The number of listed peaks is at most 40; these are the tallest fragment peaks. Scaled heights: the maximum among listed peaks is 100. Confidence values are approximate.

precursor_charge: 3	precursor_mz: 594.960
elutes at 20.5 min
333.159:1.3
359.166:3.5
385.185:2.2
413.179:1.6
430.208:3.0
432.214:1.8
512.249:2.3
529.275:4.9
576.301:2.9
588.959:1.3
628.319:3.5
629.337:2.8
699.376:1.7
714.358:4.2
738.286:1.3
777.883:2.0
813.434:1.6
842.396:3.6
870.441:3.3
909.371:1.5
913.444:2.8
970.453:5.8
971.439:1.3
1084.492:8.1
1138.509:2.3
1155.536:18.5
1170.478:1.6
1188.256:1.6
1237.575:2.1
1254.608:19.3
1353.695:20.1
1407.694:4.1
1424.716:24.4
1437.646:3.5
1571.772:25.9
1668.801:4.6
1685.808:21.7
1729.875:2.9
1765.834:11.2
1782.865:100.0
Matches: {"PNFAVVANGAEHNDLSK": "99%"}
PTMs: none
Intensity explained: 88%
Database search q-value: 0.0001
Source protein: Cytochrome b-c1 complex subunit 2, mitochondrial (PDIGIT_LOCUS4020, A0A9W4U9T1)
Taxon: Periconia digitata
Precursor neutral mass: 1781.858 Da
Assigned peaks:
359.166: b3
413.179: b4-NH3
430.208: b4
512.249: b5-NH3
529.275: b5
576.301: y5
588.959: precursor-H2O(3+)
699.376: b7
777.883: y15-NH3(2+)
813.434: b8
842.396: y7
870.441: b9
913.444: y8
970.453: y9
1084.492: y10
1138.509: y11-NH3
1155.536: y11
1237.575: y12-NH3
1254.608: y12
1353.695: y13
1407.694: y14-NH3
1424.716: y14
1571.772: y15
1668.801: y16-NH3
1685.808: y16
1782.865: precursor

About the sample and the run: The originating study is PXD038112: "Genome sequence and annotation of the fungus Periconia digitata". The biological source of the sample is Periconia digitata. Recorded for this sample: strain: Y3 (CNCM I-4278); material: mycelium. Peptides were generated by digestion with trypsin. Tandem mass spectra were obtained on timsTOF Pro.